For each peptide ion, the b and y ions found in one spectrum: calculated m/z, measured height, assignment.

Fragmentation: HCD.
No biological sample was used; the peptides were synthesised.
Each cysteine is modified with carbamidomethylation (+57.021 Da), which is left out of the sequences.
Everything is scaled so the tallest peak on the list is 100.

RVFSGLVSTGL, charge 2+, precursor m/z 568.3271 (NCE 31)
- (132.102,18) y1
- (189.123,43) y2
- (290.171,13) y3
- (330.695,3) b6++
- (377.203,9) y4
- (380.229,8) b7++
- (403.245,4) b3
- (423.745,7) b8++
- (490.277,2) b4
- (547.299,22) b5
- (660.383,100) b6
- (759.451,85) b7
- (846.483,41) b8
- (947.531,23) b9
- (1004.552,26) b10

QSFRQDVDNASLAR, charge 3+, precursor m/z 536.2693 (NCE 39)
- (175.119,77) y1
- (216.098,15) b2
- (246.156,34) y2
- (324.167,2) b5++
- (359.240,43) y3
- (363.166,1) b3
- (381.680,1) b6++
- (446.272,100) y4
- (517.309,54) y5
- (519.267,14) b4
- (622.821,4) y11++
- (631.352,58) y6
- (647.326,3) b5
- (696.355,14) y12++
- (739.871,17) y13++
- (746.379,45) y7
- (762.353,23) b6
- (845.448,12) y8
- (861.421,3) b7
- (976.448,8) b8
- (1088.533,3) y10

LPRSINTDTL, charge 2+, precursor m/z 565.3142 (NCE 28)
- (132.102,18) y1
- (211.144,2) b2
- (233.150,51) y2
- (341.206,5) b6++
- (348.177,2) y3
- (367.245,4) b3
- (391.730,4) b7++
- (449.243,51) b8++
- (454.277,4) b4
- (460.246,2) y8++
- (499.767,47) b9++
- (508.772,4) y9++
- (563.267,1) y5
- (567.361,16) b5
- (681.404,32) b6
- (782.452,24) b7
- (897.479,100) b8
- (919.484,3) y8
- (998.527,30) b9
- (1016.537,10) y9

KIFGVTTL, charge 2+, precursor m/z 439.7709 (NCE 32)
- (132.102,100) y1
- (233.150,85) y2
- (242.186,10) b2
- (334.197,12) y3
- (389.255,20) b3
- (446.276,24) b4
- (545.345,44) b5
- (646.392,28) b6
- (747.440,18) b7

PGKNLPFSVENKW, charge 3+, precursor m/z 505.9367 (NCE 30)
- (155.081,10) b2
- (205.097,81) y1
- (255.655,10) b5++
- (283.176,26) b3
- (304.182,36) b6++
- (333.192,41) y2
- (338.177,12) y5++
- (377.716,39) b7++
- (381.693,6) y6++
- (397.219,25) b4
- (421.232,19) b8++
- (447.235,42) y3
- (503.753,42) y8++
- (510.303,90) b5
- (535.287,7) b10++
- (576.278,67) y4
- (656.356,20) b12++
- (675.346,51) y5
- (709.875,23) y12++
- (754.425,14) b7
- (762.378,100) y6
- (909.446,38) y7
- (940.525,6) b9
- (1006.499,13) y8

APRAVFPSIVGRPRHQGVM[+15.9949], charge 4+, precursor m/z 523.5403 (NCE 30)
- (166.053,21) y1
- (169.097,2) b2
- (248.156,4) b5++
- (265.122,1) y2
- (321.690,10) b6++
- (325.198,2) b3
- (370.216,9) b7++
- (384.873,1) y10+++
- (396.235,4) b4
- (413.732,5) b8++
- (422.568,3) y11+++
- (470.274,1) b9++
- (483.930,76) y13+++
- (495.304,73) b5
- (527.272,16) y9++
- (532.952,5) y14+++
- (547.986,4) b15+++
- (548.319,3) b11++
- (576.806,48) y10++
- (590.673,2) b16+++
- (609.680,10) b17+++
- (633.348,66) y11++
- (642.372,98) b6
- (642.703,33) b18+++
- (674.039,4) y18+++
- (676.864,82) y12++
- (725.391,100) y13++
- (798.925,3) y14++
- (826.457,9) b8
- (840.414,1) y7
- (939.541,2) b9

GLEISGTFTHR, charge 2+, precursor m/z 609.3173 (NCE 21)
- (171.113,30) b2
- (175.119,8) y1
- (300.155,62) b3
- (312.178,7) y2
- (359.685,1) y6++
- (403.201,6) y7++
- (413.239,26) b4
- (459.743,32) y8++
- (500.271,16) b5
- (524.265,55) y9++
- (557.293,2) b6
- (560.294,10) y4
- (580.807,4) y10++
- (658.341,4) b7
- (661.342,10) y5
- (718.363,48) y6
- (805.409,100) b8
- (906.457,2) b9
- (918.479,31) y8
- (1043.516,5) b10
- (1047.522,10) y9

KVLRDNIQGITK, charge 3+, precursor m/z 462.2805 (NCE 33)
- (147.113,49) y1
- (228.171,3) b2
- (248.160,84) y2
- (361.245,7) y3
- (363.716,5) b6++
- (418.266,26) y4
- (420.259,12) b7++
- (484.288,12) b8++
- (512.799,11) b9++
- (522.793,3) y9++
- (546.325,12) y5
- (569.341,2) b10++
- (579.336,62) y10++
- (619.864,7) b11++
- (628.870,100) y11++
- (659.409,2) y6
- (726.426,15) b6
- (773.452,2) y7
- (888.479,3) y8
- (967.568,6) b8
- (1024.590,17) b9

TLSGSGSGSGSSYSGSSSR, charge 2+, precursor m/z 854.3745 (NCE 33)
- (175.119,8) y1
- (215.139,59) b2
- (262.151,9) y2
- (302.171,16) b3
- (349.183,17) y3
- (359.193,5) b4
- (436.215,12) y4
- (446.225,4) b5
- (493.237,40) y5
- (503.246,1) b6
- (559.739,1) y12++
- (580.269,64) y6
- (590.278,3) b7
- (603.255,3) y13++
- (631.766,5) y14++
- (675.282,7) y15++
- (703.793,8) y16++
- (743.332,40) y7
- (747.309,28) y17++
- (803.851,3) y18++
- (830.364,58) y8
- (917.396,41) y9
- (974.417,94) y10
- (1061.449,57) y11
- (1118.471,100) y12
- (1205.503,53) y13
- (1262.524,76) y14
- (1349.556,25) y15
- (1406.578,30) y16
- (1493.610,51) y17

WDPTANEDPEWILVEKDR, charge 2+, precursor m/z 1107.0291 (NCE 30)
- (175.119,5) y1
- (290.146,3) y2
- (302.114,5) b2
- (418.241,5) y3
- (547.283,10) y4
- (571.251,5) b5
- (642.851,3) y10++
- (646.352,6) y5
- (685.294,2) b6
- (759.436,12) y6
- (814.337,3) b7
- (821.907,2) y13++
- (857.426,4) y14++
- (872.520,7) y7
- (907.950,2) y15++
- (929.364,8) b8
- (956.476,100) y16++
- (1013.989,7) y17++
- (1058.599,4) y8
- (1284.695,49) y10
- (1399.722,9) y11
- (1528.764,5) y12
- (1642.807,7) y13
- (1713.844,3) y14

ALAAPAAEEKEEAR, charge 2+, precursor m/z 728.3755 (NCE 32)
- (175.119,3) y1
- (185.128,36) b2
- (246.156,11) y2
- (256.166,81) b3
- (327.203,12) b4
- (375.199,4) y3
- (481.233,7) y8++
- (495.293,1) b6
- (504.241,4) y4
- (516.751,6) y9++
- (565.278,98) y10++
- (600.796,25) y11++
- (632.336,8) y5
- (636.315,13) y12++
- (692.857,3) y13++
- (761.379,9) y6
- (890.421,10) y7
- (961.458,13) y8
- (1032.496,12) y9
- (1129.548,100) y10
- (1200.585,9) y11
- (1271.623,11) y12

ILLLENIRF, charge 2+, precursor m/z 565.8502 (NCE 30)
- (227.175,57) b2
- (322.187,4) y2
- (340.259,18) b3
- (396.224,2) y6++
- (435.271,2) y3
- (452.766,9) y7++
- (453.344,1) b4
- (509.308,4) y8++
- (549.314,11) y4
- (678.357,40) y5
- (791.441,56) y6
- (904.525,100) y7
- (1017.609,14) y8